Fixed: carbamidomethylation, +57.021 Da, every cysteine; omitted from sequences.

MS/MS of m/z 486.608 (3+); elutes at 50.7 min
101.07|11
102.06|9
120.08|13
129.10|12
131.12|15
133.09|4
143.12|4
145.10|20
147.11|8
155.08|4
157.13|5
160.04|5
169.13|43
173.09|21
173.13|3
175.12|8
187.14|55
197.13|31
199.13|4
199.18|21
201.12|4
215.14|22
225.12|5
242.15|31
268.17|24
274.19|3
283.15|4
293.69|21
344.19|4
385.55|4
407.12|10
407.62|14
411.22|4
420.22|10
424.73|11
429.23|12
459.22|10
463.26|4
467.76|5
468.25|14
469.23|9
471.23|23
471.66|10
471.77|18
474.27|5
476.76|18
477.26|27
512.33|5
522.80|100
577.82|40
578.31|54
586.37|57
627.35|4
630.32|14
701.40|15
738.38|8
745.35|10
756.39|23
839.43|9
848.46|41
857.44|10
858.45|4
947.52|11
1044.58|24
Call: ATIQPVFDPSKVR - 99%
Mods: none | Elemental formula: C66H108N18O19 | Intensity explained: 65% | Protein: Filamin-C (Flnc, Q8VHX6) | Protein positions: 1148-1160 | Organism: Mus musculus | Measured neutral mass: 1456.802 Da
Ion assignments:
m/z 101.07: Q immonium
m/z 120.08: F immonium
m/z 145.10: a2+
m/z 155.08: b2-H2O+
m/z 169.13: int(PV-CO)
m/z 173.09: b2+
m/z 175.12: y1+
m/z 187.14: int(TI-CO)
m/z 197.13: int(PV)
m/z 215.14: int(TI)
m/z 242.15: int(IQ)
m/z 268.17: b3-H2O+
m/z 274.19: y2+
m/z 293.69: y5++
m/z 344.19: int(PVF)
m/z 424.73: y7++
m/z 459.22: int(PVFD)
m/z 474.27: y8++
m/z 522.80: y9++
m/z 577.82: y10-H2O++
m/z 578.31: y10-NH3++
m/z 586.37: y5+
m/z 701.40: y6+
m/z 848.46: y7+
m/z 947.52: y8+
m/z 1044.58: y9+

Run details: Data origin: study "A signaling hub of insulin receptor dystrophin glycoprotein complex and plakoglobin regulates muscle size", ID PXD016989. Sample: Mus musculus. The sample: extract: anion exchange (Resource Q) protein complex fraction, SDS-PAGE lane in-gel digest. Peptides were generated by digestion with trypsin. Acquisition: HCD on Q Exactive.